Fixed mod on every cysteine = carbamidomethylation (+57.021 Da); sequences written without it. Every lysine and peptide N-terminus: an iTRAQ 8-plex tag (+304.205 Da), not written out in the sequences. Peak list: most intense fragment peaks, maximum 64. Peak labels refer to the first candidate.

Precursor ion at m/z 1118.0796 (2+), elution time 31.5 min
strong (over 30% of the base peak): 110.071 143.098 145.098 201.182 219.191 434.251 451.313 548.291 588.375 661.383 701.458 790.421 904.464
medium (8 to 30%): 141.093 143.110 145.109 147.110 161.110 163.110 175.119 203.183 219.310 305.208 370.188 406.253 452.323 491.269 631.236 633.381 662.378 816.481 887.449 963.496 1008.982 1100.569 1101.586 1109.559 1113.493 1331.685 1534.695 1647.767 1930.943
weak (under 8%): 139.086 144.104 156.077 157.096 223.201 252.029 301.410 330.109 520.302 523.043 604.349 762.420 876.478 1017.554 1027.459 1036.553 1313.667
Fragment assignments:
mz,ion
451.313,y1
588.375,y2
701.458,y3
816.481,y4
1331.685,y9
434.251,b1
491.269,b2
548.291,b3
661.383,b4
790.421,b5
904.464,b6
1534.695,b12
1647.767,b13
1313.667,y9-H2O
887.449,b6-NH3
406.253,a1
520.302,a3
633.381,a4
762.420,a5
1109.559,precursor-NH3^2
631.236,PGTMED internal
110.071,Imm-H
First choice: EGGIENPGTMEDIHK
Reliability: high, 99%
Mods: only the fixed ones
Formula: C81[13C]14H155N25[15N]2O32S
Monoisotopic mass: 2234.1463 Da
Error: -0.7 ppm
Cleavages seen: 10 of 14
Protein: Uncharacterized protein (C7M84_024975, A0A423TZK3)
Residues: 58-72
Species: Penaeus vannamei
Neutral mass: 2234.145 Da

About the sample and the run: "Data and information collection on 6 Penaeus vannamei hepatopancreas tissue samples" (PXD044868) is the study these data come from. Sampled organism(s): Penaeus vannamei. Sample details: material: hepatopancreas; treatment: white spot syndrome virus infection; time: 12 h post infection. Digestion enzyme: trypsin. Spectrometer: Q Exactive HF.